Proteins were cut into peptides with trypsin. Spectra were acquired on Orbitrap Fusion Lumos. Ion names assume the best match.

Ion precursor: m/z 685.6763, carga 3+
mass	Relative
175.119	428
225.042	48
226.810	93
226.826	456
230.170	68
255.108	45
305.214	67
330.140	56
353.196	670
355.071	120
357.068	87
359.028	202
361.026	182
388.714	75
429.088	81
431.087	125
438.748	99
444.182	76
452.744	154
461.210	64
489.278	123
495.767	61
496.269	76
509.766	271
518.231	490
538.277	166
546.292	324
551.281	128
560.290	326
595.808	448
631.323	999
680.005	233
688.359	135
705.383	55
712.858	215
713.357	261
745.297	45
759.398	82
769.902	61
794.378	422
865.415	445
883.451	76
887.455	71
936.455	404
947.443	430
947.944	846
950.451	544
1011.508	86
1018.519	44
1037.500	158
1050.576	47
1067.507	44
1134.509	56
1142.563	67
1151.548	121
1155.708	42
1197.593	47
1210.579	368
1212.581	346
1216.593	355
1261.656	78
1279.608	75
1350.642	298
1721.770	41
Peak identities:
mz,ion
353.196,b3²⁺
518.231,y5
595.808,b8²⁺
865.415,y8
175.119,y1
794.378,y7
936.455,y9
560.290,b7²⁺
1350.642,y13
509.766,b6²⁺
713.357,b10²⁺+i
680.005,precursor-NH3³⁺
712.858,b10²⁺
1037.500,y10
452.744,b5²⁺
688.359,b3-NH3
551.281,b7-H2O²⁺
1151.548,y11
759.398,b4-NH3
1261.656,b9
883.451,b14²⁺
444.182,y4-NH3
1279.608,y12
388.714,b4²⁺
887.455,b5-NH3
305.214,cleaved tag
461.210,y4
330.140,y3-NH3
1134.509,y11-NH3
705.383,b3
1018.519,b6
Interpretation: [TMTpro]-RT[Formyl]DAQNTAAYIGNGDR [0.85]
Molecular formula: C78[13C]7H136N26[15N]2O31
Precursor mass error: -1.5 ppm
Share of listed intensity explained: 49%
Backbone bonds with an ion: 12 of 15
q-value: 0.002
Observed mass: 2054.007 Da